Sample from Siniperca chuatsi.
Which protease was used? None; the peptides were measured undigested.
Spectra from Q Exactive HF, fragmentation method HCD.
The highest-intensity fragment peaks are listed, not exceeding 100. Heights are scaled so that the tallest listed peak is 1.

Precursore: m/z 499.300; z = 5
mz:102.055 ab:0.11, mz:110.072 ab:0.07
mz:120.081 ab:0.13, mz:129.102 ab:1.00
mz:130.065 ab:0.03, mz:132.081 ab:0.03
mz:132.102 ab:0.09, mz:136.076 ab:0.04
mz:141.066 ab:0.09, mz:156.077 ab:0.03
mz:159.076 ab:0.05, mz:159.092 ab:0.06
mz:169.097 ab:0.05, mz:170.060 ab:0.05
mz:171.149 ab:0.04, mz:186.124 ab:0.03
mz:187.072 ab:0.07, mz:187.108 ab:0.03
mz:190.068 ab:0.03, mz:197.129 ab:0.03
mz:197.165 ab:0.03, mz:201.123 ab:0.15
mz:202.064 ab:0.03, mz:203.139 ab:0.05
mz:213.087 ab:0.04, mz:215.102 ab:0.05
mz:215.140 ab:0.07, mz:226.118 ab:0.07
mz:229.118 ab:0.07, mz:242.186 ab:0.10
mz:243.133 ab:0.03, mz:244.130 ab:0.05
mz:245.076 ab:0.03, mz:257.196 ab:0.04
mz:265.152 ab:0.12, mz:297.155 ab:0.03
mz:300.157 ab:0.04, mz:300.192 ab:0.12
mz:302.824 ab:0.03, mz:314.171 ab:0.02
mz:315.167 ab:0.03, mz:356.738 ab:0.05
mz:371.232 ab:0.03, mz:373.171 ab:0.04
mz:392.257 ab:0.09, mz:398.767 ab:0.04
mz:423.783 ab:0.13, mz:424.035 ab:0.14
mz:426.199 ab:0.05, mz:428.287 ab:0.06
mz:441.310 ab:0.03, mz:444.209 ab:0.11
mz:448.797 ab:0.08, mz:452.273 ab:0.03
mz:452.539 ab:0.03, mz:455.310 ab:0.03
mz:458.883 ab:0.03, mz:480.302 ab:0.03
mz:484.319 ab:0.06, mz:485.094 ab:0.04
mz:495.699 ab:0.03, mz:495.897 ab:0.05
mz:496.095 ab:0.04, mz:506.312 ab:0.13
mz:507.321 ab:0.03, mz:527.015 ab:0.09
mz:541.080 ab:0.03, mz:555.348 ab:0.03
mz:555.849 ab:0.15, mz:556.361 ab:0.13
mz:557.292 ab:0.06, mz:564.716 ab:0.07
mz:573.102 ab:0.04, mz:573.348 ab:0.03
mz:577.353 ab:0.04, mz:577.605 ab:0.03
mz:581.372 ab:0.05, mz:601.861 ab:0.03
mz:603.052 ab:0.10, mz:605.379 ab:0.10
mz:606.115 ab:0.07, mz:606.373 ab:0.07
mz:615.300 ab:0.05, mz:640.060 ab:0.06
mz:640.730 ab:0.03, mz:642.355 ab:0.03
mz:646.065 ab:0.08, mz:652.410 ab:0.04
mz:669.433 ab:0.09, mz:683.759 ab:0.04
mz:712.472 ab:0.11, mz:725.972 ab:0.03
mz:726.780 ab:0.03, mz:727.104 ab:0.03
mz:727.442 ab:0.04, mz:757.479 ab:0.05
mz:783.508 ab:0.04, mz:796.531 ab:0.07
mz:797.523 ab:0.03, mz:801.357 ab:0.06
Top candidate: ADKEIEDLKIKVVDLAGVKKPAL
Conf.: 0.99
Also possible: none close
Modifications: none; Elemental formula: C113H198N28O34; Bond coverage: 20 of 22; From protein: Troponin I (B9VJM2); Protein positions: 85-107; Neutral mass: 2491.464 Da; Stretches of unproven order: G17-K19
Identified fragments:
mz,ion
132.102,y1
203.139,y2
300.192,y3
428.287,y4
712.472,y7
356.738,y7^2
783.508,y8
392.257,y8^2
448.797,y9^2
506.312,y10^2
555.849,y11^2
605.379,y12^2
669.433,y13^2
725.972,y14^2
484.319,y14^3
527.015,y15^3
564.716,y16^3
603.052,y17^3
646.065,y18^3
683.759,y19^3
726.780,y20^3
485.094,y22^5
187.072,b2
315.167,b3
444.209,b4
557.292,b5
801.357,b7
642.355,b11^2
297.155,b3-18
426.199,b4-18
159.076,a2
495.699,precursor-18^5
495.897,precursor-17^5
300.157,int(DLA)
314.171,int(VVD)
371.232,int(KEI)
373.171,int(DKE)
102.055,immonium E
496.095,precursor-17^5+i